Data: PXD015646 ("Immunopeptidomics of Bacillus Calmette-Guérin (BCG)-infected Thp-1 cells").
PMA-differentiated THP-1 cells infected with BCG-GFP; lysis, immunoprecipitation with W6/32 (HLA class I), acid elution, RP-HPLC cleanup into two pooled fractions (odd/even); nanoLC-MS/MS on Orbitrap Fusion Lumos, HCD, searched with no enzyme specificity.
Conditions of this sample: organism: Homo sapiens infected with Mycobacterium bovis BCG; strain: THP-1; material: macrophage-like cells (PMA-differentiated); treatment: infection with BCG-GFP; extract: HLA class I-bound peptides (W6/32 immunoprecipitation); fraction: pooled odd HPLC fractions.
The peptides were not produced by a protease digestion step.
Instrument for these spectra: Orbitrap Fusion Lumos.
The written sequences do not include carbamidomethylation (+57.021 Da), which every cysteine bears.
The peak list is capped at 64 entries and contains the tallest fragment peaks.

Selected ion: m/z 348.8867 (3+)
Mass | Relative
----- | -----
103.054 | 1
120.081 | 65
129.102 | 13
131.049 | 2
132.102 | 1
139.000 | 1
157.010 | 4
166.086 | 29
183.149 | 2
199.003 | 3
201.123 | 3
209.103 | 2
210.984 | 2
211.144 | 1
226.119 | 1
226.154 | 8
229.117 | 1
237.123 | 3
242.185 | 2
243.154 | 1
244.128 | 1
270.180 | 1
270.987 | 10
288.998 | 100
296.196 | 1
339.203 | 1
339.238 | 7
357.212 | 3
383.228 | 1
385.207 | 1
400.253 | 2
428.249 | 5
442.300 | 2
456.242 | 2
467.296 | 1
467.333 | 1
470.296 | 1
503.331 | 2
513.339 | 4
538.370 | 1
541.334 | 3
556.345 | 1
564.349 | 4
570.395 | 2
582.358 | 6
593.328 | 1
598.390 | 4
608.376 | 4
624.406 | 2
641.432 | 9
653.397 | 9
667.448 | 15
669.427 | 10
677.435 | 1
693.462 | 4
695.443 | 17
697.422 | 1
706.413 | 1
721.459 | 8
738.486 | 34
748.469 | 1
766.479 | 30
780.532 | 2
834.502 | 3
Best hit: PKLKDLAFL
Assignment confidence: 0.90
Other candidates: none found
Mass error: +0.3 ppm | Matched intensity: 43% | Bond coverage: 7 of 8 | Neutral mass: 1043.638 Da
Peak assignments: y1 at 132.102; y6 at 706.413; b2 at 226.154; b3 at 339.238; b4 at 467.333; b5 at 582.358; b6 at 695.443; b7 at 766.479; b5-H2O at 564.349; b6-H2O at 677.435; b7-H2O at 748.469; a6 at 667.448; a7 at 738.486; internal LKD at 357.212; internal KDLA at 428.249; internal LKDL at 470.296; imm(F) at 120.081